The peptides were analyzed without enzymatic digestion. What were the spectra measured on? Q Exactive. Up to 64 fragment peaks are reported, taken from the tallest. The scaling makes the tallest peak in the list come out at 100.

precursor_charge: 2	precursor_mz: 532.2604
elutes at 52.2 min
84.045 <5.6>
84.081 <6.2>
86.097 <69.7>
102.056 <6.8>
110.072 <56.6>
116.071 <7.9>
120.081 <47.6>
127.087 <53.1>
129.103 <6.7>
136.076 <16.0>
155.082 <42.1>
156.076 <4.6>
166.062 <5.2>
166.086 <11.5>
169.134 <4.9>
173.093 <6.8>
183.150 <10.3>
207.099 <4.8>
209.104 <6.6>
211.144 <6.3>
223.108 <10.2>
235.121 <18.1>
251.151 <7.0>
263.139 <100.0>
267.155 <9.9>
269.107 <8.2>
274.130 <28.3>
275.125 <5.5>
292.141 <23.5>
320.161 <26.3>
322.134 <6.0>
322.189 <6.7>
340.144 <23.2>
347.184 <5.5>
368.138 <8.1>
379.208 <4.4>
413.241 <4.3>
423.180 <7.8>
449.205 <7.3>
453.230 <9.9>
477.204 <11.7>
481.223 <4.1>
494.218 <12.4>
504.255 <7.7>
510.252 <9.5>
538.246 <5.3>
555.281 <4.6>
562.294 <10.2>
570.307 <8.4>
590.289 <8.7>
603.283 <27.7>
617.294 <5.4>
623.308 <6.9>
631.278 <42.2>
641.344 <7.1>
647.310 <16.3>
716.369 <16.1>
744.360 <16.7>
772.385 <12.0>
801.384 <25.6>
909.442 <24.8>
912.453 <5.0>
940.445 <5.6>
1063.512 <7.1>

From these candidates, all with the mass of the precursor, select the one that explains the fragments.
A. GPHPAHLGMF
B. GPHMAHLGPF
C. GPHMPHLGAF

The answer is B. b and y ions matched to peaks: 5 for A, 14 for B and 7 for C.

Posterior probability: 99%
Matched peaks: 166.086 is y1, 263.139 is y2, 320.161 is y3, 570.307 is y5, 641.344 is y6, 772.385 is y7, 909.442 is y8, 155.082 is b2, 292.141 is b3, 423.180 is b4, 494.218 is b5, 631.278 is b6, 744.360 is b7, 801.384 is b8, 274.130 is b3-H2O, 127.087 is a2, 603.283 is a6, 716.369 is a7, 1063.512 is parent, 209.104 is internal AH, 235.121 is internal PH, 251.151 is internal HL, 269.107 is internal HM, 322.189 is internal AHL, 340.144 is internal HMA, 379.208 is internal AHLG, 453.230 is internal MAHL, 477.204 is internal HMAH, 86.097 is imm. L/I, 110.072 is imm. H, 120.081 is imm. F